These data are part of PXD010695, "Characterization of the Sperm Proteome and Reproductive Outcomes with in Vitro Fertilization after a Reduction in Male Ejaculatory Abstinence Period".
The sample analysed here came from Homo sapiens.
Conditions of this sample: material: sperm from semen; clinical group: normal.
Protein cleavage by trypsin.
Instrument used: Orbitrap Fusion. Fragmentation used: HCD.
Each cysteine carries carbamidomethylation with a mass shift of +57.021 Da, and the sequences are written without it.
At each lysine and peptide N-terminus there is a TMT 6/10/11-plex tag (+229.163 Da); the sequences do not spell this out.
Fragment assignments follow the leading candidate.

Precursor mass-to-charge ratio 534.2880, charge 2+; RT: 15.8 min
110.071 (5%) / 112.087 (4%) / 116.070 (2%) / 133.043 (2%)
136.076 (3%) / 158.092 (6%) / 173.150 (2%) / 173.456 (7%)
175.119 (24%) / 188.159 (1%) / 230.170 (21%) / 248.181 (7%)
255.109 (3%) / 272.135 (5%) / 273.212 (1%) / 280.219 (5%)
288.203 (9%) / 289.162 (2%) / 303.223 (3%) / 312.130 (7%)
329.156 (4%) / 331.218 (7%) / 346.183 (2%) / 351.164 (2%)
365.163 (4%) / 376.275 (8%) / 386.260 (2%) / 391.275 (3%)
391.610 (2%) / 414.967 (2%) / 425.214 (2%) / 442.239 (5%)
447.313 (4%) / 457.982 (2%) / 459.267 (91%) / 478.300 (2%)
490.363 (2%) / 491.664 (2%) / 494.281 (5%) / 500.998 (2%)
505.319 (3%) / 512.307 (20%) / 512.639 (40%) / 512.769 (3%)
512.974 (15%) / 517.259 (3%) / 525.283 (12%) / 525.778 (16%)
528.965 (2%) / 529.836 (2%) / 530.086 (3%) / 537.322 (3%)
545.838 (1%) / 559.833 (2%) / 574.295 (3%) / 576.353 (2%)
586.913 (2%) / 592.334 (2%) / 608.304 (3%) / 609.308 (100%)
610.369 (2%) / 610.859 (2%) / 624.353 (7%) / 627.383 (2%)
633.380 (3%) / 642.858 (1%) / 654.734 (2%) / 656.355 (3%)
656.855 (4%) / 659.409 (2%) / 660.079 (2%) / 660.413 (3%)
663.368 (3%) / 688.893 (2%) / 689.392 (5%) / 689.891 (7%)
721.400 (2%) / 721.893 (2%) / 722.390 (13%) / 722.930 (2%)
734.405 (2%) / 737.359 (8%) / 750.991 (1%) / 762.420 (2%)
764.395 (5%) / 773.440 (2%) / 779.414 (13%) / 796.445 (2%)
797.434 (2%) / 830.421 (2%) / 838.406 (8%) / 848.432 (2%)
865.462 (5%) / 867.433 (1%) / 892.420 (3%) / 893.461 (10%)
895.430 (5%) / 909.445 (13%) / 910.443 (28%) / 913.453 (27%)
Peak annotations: 112.087 is immonium R-NH3, 136.076 is immonium Y, 158.092 is y(1)-NH3, 175.119 is y(1), 230.170 is whole tag, 272.135 is y(2)-NH3, 289.162 is y(2), 303.223 is a(1), 329.156 is y(3)-NH3, 331.218 is b(1), 346.183 is y(3), 442.239 is y(4)-NH3, 459.267 is y(4), 494.281 is b(2), 525.283 is parent-H2O++, 525.778 is parent-NH3++, 574.295 is y(5), 609.308 is b(3), 722.390 is b(4), 737.359 is y(6), 779.414 is b(5), 865.462 is a(6), 893.461 is b(6)
Match: TYDIGNR
Match probability: 0.99
Chemical formula: C43[13C]4H75N12[15N]O15
Calculated monoisotopic mass: 1066.5610 Da
Backbone bonds with an ion: 6 of 6
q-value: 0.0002
From protein: Regulator of G-protein signaling 22 (RGS22, Q8NE09)